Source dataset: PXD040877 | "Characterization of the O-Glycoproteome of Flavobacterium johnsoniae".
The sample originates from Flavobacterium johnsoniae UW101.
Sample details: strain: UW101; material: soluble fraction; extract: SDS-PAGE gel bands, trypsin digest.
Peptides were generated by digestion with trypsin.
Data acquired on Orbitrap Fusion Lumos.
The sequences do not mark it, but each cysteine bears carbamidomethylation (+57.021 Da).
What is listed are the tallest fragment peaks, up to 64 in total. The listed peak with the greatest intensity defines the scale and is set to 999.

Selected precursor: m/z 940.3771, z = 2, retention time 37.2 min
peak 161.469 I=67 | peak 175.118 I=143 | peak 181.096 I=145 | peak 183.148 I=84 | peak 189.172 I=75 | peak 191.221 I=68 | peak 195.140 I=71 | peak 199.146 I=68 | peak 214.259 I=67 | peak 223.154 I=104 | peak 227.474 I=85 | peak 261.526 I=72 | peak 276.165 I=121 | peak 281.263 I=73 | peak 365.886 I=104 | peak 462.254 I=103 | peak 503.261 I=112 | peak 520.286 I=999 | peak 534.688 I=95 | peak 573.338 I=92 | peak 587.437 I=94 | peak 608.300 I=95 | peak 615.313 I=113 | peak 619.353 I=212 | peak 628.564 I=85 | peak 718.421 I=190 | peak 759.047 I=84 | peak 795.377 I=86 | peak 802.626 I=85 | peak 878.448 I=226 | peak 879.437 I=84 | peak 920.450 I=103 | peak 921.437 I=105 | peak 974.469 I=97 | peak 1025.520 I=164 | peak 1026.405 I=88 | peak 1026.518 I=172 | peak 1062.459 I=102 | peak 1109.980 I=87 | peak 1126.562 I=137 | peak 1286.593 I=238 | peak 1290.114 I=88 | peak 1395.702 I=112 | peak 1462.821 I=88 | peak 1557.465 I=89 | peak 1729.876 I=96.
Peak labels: y1 = 175.12 | y2 = 276.17 | y4-NH3 = 503.26 | y4 = 520.29 | y5 = 619.35 | y6 = 718.42 | y7 = 878.45 | y8 = 1025.52 | y8 isotope = 1026.52 | y9 = 1126.56 | y10 = 1286.59
Assignment: GCDNM[Oxidation]CTFCVVPFTR, probability 99%
Modifications: oxidation on M5
Elemental formula: C77H118N22O25S4
Calculated monoisotopic mass: 1878.7521 Da
Precursor error: -6.6 ppm
Bonds covered: 9 of 14
Observed mass: 1878.740 Da
Residues the ladder does not order: G1-M5, P12-F13